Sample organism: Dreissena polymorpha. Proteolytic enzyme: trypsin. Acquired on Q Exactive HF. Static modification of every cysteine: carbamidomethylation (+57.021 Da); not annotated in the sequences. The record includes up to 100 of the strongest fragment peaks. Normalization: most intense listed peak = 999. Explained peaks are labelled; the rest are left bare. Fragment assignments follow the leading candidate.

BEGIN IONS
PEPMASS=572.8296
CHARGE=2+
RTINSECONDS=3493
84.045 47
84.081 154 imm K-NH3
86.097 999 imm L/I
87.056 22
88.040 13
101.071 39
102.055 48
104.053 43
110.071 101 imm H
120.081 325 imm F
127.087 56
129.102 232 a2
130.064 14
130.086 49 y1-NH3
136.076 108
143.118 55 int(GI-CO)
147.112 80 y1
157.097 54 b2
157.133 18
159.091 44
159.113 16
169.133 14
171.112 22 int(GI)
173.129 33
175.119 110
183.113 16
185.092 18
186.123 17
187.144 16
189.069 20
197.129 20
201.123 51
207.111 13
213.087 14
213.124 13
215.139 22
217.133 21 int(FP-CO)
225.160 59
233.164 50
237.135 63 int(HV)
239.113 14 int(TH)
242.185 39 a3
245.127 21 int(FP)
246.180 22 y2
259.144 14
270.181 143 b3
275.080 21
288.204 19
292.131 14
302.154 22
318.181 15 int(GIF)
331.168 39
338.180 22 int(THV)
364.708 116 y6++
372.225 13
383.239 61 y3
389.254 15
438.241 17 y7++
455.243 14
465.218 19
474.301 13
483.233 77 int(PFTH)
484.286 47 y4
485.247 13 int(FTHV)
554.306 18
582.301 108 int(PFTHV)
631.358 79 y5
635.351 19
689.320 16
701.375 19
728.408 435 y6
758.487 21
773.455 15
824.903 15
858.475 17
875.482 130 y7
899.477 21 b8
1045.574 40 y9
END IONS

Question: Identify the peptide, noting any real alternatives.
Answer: VGIFPFTHVK (0.99)

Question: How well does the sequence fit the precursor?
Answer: Using the theoretical m/z of 572.8293, one obtains an error of +0.5 ppm.

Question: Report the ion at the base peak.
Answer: The peak at m/z 86.097 is the ion imm L/I, which here means the immonium ion of leucine or isoleucine.

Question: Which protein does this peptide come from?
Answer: Adapter molecule Crk (DPMN_008509, A0A9D4MV96), residues 240 to 249.

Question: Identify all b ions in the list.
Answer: b2, b3 and b8.